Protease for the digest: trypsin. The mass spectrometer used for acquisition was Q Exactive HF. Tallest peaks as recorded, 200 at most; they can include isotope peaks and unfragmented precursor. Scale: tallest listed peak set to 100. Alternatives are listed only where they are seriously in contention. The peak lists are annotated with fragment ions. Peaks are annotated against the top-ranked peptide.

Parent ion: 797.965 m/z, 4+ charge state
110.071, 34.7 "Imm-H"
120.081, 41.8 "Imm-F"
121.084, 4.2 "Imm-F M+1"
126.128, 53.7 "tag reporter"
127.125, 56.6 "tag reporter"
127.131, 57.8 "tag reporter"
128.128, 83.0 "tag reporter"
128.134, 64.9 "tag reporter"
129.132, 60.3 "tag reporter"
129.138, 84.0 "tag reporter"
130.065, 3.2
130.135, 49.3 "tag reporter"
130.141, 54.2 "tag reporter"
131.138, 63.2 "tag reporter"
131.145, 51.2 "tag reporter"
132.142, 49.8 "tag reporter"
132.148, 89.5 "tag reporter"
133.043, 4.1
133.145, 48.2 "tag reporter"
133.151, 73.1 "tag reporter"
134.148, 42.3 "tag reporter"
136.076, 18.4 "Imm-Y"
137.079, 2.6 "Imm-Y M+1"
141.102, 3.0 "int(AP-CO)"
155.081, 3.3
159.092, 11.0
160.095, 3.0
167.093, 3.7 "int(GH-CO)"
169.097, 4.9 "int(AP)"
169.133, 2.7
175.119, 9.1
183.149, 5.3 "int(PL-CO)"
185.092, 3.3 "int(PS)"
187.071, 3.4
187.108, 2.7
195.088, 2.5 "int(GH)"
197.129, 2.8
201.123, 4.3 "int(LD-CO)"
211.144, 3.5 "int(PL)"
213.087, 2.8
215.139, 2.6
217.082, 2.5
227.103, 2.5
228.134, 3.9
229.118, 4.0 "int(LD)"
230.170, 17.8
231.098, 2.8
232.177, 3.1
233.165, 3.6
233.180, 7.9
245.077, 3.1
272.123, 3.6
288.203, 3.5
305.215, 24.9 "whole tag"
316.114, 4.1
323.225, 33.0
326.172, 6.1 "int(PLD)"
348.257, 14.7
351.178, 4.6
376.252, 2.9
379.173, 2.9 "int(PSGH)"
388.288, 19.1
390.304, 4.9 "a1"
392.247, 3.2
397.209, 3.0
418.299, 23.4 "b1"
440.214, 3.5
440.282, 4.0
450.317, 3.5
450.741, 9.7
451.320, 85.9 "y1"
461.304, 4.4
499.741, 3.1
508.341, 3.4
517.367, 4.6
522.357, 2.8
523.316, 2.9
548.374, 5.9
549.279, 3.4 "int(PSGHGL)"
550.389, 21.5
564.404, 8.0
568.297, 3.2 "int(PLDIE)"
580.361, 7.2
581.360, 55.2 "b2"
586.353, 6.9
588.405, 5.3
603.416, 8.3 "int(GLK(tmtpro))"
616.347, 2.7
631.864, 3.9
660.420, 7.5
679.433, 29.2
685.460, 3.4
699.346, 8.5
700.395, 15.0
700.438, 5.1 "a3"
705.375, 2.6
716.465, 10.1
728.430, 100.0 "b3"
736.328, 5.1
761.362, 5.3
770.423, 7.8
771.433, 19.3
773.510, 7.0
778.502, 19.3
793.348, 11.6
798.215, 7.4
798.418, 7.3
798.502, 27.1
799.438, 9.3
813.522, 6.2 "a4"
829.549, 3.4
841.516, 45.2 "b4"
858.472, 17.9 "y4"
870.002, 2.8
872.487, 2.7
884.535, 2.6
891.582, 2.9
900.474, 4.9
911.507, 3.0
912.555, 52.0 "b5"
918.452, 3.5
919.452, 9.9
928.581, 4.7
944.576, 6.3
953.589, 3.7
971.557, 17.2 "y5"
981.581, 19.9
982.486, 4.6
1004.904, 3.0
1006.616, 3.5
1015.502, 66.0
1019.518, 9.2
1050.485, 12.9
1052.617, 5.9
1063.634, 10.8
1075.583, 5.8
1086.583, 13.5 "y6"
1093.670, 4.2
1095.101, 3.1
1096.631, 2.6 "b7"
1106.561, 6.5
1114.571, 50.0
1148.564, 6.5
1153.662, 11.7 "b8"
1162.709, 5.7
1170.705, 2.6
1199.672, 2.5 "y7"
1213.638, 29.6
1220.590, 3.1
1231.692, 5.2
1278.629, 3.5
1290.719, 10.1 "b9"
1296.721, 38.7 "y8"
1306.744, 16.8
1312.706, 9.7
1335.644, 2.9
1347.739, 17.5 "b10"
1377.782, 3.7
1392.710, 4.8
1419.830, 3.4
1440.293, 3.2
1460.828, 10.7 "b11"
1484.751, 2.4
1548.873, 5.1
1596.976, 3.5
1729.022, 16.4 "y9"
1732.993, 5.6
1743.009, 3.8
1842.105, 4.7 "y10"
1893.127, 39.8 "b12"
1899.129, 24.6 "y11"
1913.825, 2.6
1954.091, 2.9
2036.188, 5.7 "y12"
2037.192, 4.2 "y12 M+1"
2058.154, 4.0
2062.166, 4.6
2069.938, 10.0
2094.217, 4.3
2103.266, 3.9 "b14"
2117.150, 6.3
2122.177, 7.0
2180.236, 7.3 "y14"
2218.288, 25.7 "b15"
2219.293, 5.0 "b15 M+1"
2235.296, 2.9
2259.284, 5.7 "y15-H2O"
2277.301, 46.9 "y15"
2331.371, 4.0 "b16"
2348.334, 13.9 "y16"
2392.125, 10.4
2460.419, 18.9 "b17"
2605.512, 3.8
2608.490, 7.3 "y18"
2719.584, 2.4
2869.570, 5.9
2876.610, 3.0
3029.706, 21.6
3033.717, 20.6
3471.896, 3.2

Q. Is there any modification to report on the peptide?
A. Yes. To report: a TMTpro tag on the N-terminus, a TMTpro tag on K12 and a TMTpro tag on K20.

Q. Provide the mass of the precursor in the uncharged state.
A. Evaluating 4 × (m/z − 1.00728) gives 3187.831 Da.

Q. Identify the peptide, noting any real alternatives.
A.
  (tmtpro)-LYFIAPSGHGLK(tmtpro)PLDIEFMK(tmtpro) | 0.99

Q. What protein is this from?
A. Septin-7 (Septin7, Q9WVC0), residues 161 to 180; number of other genes with the same peptide: 1.

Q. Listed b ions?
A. b1, b2, b3, b4, b5, b7, b8, b9, b10, b11, b12, b14, b15, b16 and b17.